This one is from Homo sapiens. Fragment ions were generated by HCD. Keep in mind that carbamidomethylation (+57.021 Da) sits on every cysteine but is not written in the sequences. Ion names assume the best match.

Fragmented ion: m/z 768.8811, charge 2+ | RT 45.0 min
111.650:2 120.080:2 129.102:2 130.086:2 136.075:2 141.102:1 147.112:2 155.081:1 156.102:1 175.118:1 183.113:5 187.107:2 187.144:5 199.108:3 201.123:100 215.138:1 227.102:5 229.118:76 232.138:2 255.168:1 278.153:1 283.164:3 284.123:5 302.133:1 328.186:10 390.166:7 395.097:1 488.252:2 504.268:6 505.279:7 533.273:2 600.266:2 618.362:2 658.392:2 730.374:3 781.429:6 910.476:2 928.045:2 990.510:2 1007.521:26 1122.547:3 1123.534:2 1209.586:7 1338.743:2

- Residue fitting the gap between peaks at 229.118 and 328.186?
  The difference is 99.068, which corresponds to valine (V), residue mass 99.068.

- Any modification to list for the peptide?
  Modifications to report: none.

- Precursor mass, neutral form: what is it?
  From (m/z − 1.00728) × 2 we get 1535.748 Da.

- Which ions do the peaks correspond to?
  147.112 y1 +K; 278.153 y2 +M; 505.279 y4 +NL; 618.362 y5 +I; 781.429 y6 +Y; 910.476 y7 +E; 1007.521 y8 +P; 504.268 y8^2; 1122.547 y9 +D; 1209.586 y10 +S; 229.118 b2 +DL; 328.186 b3 +V; 129.102 y1-H2O; 130.086 y1-NH3; 488.252 y4-NH3; 201.123 a2; 187.107 internal VS; 199.108 internal PE-CO; 227.102 internal PE; 284.123 internal VSD-H2O; 302.133 internal VSD; 390.166 internal PEY; 730.374 internal PEYINL; 136.075 imm(Y)

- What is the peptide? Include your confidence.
  - DLVSDPEYINLMK: 99%

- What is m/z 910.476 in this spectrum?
  For m/z 910.476, the assignment is y7: the last 7 residues (EYINLMK), charge 1+.

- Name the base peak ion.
  What appears at m/z 201.123 is a2, namely the first 2 residues (DL), charge 1+, minus CO.

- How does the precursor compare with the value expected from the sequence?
  Expected m/z 768.8843; deviation -4.2 ppm.

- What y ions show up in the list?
  y1, y2, y4, y5, y6, y7, y8, y9 and y10.